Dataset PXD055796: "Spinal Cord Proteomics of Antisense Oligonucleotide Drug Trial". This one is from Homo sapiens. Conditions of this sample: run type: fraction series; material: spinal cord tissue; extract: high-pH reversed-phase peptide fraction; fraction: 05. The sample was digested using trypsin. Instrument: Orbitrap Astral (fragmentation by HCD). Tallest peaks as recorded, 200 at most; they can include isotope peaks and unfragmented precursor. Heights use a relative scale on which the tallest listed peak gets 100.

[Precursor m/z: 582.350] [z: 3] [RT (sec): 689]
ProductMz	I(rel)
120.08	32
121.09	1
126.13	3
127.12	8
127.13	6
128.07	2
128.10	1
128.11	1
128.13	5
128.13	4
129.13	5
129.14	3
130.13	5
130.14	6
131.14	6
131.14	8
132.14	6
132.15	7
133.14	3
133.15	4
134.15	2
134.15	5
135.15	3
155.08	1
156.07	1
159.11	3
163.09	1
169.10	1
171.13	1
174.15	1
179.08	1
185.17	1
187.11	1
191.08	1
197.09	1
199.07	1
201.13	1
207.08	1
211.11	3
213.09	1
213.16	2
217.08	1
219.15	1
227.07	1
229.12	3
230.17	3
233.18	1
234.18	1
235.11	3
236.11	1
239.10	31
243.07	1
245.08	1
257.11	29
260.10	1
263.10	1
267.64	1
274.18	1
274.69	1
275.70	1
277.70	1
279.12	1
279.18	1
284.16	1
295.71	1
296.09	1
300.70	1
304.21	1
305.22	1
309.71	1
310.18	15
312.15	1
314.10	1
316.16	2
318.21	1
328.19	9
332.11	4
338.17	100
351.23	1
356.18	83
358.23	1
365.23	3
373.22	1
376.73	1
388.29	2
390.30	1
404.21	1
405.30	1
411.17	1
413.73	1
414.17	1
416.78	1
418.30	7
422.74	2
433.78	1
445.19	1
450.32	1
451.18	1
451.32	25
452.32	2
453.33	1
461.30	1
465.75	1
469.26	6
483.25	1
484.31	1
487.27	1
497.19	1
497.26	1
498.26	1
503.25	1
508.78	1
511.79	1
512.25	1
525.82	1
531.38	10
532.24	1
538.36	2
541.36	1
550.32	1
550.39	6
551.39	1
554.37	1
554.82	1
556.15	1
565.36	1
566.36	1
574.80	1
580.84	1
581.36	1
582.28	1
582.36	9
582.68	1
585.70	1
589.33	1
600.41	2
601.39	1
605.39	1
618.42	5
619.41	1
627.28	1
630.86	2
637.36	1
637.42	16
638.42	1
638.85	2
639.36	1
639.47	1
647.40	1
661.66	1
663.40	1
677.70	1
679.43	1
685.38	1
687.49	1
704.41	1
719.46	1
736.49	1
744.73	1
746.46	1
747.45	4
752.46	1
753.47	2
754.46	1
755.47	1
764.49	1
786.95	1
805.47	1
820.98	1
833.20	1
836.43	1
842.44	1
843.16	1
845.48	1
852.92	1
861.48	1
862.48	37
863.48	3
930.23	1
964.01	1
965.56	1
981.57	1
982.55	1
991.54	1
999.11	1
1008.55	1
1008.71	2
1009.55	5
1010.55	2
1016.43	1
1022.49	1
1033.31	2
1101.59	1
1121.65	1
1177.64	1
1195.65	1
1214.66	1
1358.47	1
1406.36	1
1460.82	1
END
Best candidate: (+304.21)-LLSEDFVSVK(+304.21) (0.99)
Intensity explained: 39% | Bond coverage: 9 of 9 | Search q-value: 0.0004
Marked peaks: 120.08 immonium F, 126.13 tag reporter, 127.12 tag reporter, 127.13 tag reporter, 128.13 tag reporter, 128.13 tag reporter, 129.13 tag reporter, 129.14 tag reporter, 130.13 tag reporter, 130.14 tag reporter, 131.14 tag reporter, 131.14 tag reporter, 132.14 tag reporter, 132.15 tag reporter, 133.14 tag reporter, 133.15 tag reporter, 134.15 tag reporter, 134.15 tag reporter, 135.15 tag reporter, 275.70 y2^2, 305.22 tag ion, 314.10 int. SED-H2O, 332.11 int. SED, 390.30 a1, 418.30 b1, 445.19 int. LSED, 451.32 y1, 452.32 y1+i, 453.33 y1+2i, 531.38 b2, 550.39 y2, 551.39 y2+i, 600.41 b3-H2O, 618.42 b3, 619.41 y3-H2O, 637.42 y3, 638.42 y3+i, 719.46 y4-NH3, 736.49 y4, 747.45 b4, 862.48 b5, 863.48 b5+i, 991.54 b6-H2O, 1009.55 b6, 1010.55 b6+i, 1177.64 b8-H2O, 1195.65 b8, 1214.66 y8